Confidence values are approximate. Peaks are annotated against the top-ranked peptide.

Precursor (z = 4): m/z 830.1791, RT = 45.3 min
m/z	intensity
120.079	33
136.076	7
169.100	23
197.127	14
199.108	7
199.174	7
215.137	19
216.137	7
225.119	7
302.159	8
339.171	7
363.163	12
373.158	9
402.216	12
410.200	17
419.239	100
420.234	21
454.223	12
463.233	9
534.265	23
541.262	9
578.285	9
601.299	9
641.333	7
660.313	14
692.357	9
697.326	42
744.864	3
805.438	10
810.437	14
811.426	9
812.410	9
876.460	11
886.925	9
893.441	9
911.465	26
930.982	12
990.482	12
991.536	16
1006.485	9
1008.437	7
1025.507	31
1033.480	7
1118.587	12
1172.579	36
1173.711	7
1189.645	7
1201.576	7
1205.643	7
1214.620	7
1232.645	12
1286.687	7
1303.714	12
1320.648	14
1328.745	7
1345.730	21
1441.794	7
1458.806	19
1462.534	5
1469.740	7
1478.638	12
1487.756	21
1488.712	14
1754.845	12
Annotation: 419.239 y3+, 534.265 y4+, 697.326 y5+, 911.465 y7+, 1025.507 y8+, 1172.579 y9+, 660.313 y10++, 1487.756 y12+, 886.925 y15++, 1118.587 b10+, 1232.645 b11+, 1345.730 b12+, 1458.806 b13+, 402.216 y3-NH3+, 893.441 y7-H2O+, 578.285 y9-NH3++, 1469.740 y12-H2O+, 1754.845 y15-H2O+, 339.171 b3-H2O+, 410.200 b4-H2O+, 1214.620 b11-H2O+, 1441.794 b13-NH3+, 991.536 b19-NH3++, 215.137 a2+, 199.108 TP internal, 363.163 FNT internal, 463.233 PAFF internal, 601.299 PSTPAF internal, 120.079 immonium F, 136.076 immonium Y
Suggested sequence: EINALAQHIQNLLSPSTPAFFNTLYDPFR (prob. 90%)
Molecular formula: C153H229N39O44; Monoisotopic mass: 3316.6881 Da; Mass error: -0.2 ppm; Bond coverage: 13 of 28; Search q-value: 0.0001; Observed mass: 3316.687 Da; Residues the ladder does not order: E1-Q10, P15-T17, P18-A19, T23-L24, P27-R29

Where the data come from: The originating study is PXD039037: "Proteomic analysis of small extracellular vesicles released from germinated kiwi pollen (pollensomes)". The sample was sourced from Actinidia chinensis. The enzyme used for digestion was trypsin. Acquisition instrument: TripleTOF 6600.